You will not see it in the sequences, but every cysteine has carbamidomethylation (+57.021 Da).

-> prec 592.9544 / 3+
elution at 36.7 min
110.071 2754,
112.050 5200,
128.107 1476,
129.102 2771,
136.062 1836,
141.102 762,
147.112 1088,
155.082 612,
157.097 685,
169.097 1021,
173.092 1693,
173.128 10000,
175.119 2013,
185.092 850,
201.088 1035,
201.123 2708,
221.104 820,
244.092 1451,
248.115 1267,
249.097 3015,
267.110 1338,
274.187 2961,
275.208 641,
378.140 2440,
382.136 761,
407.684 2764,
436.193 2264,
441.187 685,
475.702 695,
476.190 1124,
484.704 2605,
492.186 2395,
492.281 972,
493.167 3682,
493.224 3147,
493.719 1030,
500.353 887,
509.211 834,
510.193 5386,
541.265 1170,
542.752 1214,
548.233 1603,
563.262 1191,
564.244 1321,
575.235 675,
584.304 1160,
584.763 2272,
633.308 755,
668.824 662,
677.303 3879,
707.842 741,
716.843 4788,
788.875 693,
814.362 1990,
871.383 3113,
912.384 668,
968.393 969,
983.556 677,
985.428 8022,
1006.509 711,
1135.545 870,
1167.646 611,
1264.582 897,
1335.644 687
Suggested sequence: VTGSPAEEDEEETKKK
Probability: 99%
Mods: none; Share of listed intensity explained: 22%; Cleavages seen: 8 of 15; Source protein: Coilin (Coil, Q5SU73); Position in protein: 168-183; Protein's organism: Mus musculus; Stretches of unproven order: V1-T2, G3-S4, D9-K14
Peaks accounted for:
- 129.102: y1-H2O
- 147.112: y1
- 173.128: a2
- 201.123: b2
- 275.208: y2
- 707.842: y12-H2O(2+)
- 716.843: y12(2+)
- 788.875: y14(2+)
- 1006.509: y8
- 1135.545: y9
- 1264.582: y10
- 1335.644: y11

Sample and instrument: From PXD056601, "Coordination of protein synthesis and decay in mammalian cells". Sample organism: Mus musculus. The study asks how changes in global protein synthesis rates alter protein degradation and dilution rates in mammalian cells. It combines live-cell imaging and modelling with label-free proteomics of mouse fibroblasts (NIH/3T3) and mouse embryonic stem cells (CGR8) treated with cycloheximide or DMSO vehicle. The enzyme used for digestion was trypsin. Fragmentation by HCD; spectra measured on Orbitrap Exploris 480.